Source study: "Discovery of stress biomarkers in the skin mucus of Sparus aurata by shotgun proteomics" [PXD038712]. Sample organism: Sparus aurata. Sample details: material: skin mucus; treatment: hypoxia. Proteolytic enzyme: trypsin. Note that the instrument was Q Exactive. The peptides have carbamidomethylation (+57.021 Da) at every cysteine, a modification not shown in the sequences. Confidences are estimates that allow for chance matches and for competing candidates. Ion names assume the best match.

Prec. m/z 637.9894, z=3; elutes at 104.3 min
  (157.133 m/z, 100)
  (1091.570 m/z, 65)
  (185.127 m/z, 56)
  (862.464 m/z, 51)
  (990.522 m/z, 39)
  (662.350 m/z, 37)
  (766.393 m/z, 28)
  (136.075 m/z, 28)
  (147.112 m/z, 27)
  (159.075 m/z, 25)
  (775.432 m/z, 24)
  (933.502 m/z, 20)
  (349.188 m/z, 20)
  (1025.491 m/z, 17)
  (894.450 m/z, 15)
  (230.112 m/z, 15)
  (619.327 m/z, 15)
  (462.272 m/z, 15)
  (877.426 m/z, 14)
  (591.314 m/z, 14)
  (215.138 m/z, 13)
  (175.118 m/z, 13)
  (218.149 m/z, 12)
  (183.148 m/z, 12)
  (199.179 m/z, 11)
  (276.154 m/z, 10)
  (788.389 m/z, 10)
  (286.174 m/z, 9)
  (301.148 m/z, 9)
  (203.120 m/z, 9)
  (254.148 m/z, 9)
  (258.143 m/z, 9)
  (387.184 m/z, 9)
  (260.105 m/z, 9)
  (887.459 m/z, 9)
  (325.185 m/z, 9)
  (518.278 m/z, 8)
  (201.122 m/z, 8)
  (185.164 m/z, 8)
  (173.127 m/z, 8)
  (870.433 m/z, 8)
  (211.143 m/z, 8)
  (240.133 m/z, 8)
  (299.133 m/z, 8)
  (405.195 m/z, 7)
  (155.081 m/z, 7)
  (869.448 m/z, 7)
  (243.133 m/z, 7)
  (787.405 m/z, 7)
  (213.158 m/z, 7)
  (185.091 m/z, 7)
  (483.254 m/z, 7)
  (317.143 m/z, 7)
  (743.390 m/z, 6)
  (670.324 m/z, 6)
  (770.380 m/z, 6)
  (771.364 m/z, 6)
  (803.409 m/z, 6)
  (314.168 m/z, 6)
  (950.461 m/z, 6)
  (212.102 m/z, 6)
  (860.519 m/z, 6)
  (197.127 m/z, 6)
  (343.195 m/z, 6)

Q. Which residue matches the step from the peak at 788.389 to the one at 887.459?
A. The spacing of 99.070 matches valine (V), whose residue mass is 99.068.

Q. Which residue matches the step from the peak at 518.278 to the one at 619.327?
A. Observed 101.049, residue mass 101.048, matched to threonine (T).

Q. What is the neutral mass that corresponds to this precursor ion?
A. 1910.946 Da [(m/z − 1.00728) × 3].

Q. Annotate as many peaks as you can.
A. 147.11 -> y1, 240.13 -> b2-NH3, 254.15 -> PGV internal, 258.14 -> y2-H2O, 276.15 -> y2, 387.18 -> y3-H2O, 405.20 -> y3, 518.28 -> y4, 619.33 -> y5, 766.39 -> y6, 770.38 -> b7-H2O, 771.36 -> b7-NH3, 788.39 -> b7, 869.45 -> b8-H2O, 870.43 -> b8-NH3, 877.43 -> y7-NH3, 887.46 -> b8, 894.45 -> y7, 1025.49 -> y8

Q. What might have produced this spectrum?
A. QKFETPGVMQFTLEEK
P(correct): 0.99
Probable co-eluting peptide: AITGASLAEIMAK, charge 2, m/z 638.35; its peaks: 185.13 -> b2, 218.15 -> y2, 286.17 -> b3, 343.20 -> b4, 349.19 -> y3, 462.27 -> y4, 591.31 -> y5, 662.35 -> y6, 775.43 -> y7, 862.46 -> y8, 933.50 -> y9, 990.52 -> y10, 1091.57 -> y11